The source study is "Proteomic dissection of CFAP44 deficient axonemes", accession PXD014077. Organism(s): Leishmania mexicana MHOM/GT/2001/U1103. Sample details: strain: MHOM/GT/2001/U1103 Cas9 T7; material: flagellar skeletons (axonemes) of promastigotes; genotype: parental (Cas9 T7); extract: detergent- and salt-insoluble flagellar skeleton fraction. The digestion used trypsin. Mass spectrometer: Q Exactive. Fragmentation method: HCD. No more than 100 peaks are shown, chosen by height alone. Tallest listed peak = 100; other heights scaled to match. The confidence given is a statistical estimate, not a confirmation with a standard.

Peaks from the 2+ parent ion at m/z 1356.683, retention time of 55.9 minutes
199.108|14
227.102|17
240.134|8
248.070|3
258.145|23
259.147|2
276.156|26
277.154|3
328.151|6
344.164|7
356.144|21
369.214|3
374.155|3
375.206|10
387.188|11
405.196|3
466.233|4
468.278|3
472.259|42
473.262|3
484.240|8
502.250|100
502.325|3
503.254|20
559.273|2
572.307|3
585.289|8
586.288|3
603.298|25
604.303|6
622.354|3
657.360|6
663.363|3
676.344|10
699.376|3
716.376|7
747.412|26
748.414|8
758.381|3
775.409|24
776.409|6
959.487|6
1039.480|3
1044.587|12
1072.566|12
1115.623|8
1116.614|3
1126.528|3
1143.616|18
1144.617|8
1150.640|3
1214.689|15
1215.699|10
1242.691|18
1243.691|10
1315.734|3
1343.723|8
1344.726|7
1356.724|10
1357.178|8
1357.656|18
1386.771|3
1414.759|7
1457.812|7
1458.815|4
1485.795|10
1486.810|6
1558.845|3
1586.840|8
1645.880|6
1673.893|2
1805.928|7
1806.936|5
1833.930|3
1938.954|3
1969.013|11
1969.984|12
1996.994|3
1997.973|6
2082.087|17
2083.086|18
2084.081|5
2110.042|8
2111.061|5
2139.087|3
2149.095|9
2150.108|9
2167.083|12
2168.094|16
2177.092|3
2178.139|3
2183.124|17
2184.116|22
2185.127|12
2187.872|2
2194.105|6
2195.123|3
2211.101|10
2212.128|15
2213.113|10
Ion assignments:
- 276.156: y2 +EK
- 405.196: y3 +E
- 502.250: y4 +P
- 603.298: y5 +T
- 716.376: y6 +L
- 1039.480: y8 +C[Carbamidomethyl]Y
- 1126.528: y9 +S
- 277.154: b2 +IY
- 676.344: b5 +REN
- 775.409: b6 +V
- 959.487: b8 +PS
- 1072.566: b9 +I
- 1143.616: b10 +A
- 1242.691: b11 +V
- 1343.723: b12 +T
- 1414.759: b13 +A
- 1485.795: b14 +A
- 1586.840: b15 +T
- 1673.893: b16 +S
- 1833.930: b17 +C[Carbamidomethyl]
- 1996.994: b18 +Y
- 2110.042: b19 +L
- 2211.101: b20 +T
- 258.145: y2-H2O
- 387.188: y3-H2O
- 484.240: y4-H2O
- 585.289: y5-H2O
- 758.381: b6-NH3
- 663.363: b12-H2O 2+
- 699.376: b13-NH3 2+
- 2194.105: b20-NH3
- 747.412: a6
- 1044.587: a9
- 1115.623: a10
- 1214.689: a11
- 1315.734: a12
- 1386.771: a13
- 1457.812: a14
- 1645.880: a16
- 1805.928: a17
- 2183.124: a20
- 199.108: internal TP
- 227.102: internal PE
- 248.070: internal SC[Carbamidomethyl]
- 328.151: internal TPE
- 356.144: internal PEE
- 369.214: internal PSIA
- 468.278: internal PSIAV
- 259.147: y2-H2O M+1
- 503.254: y4 M+1
- 586.288: y5-H2O M+1
- 604.303: y5 M+1
- 748.414: a6 M+1
- 776.409: b6 M+1
- 1144.617: b10 M+1
- 1215.699: a11 M+1
- 1243.691: b11 M+1
- 1344.726: b12 M+1
- 1458.815: a14 M+1
- 1486.810: b14 M+1
- 1806.936: a17 M+1
- 2111.061: b19 M+1
- 2184.116: a20 M+1
- 2185.127: a20 M+2
- 2195.123: b20-NH3 M+1
Best match: IYRENVPSIAVTAATSC[Carbamidomethyl]YLTPEEK
Estimated confidence: secure, 99%
Other contenders: none
Modified residues: carbamidomethylation on C17 | Elemental formula: C119H190N30O40S | Calculated monoisotopic mass: 2711.3476 Da | Bonds covered: 18 of 23 | Order taken from the database: I1-Y2, R3-N5, P7-S8, E23-K24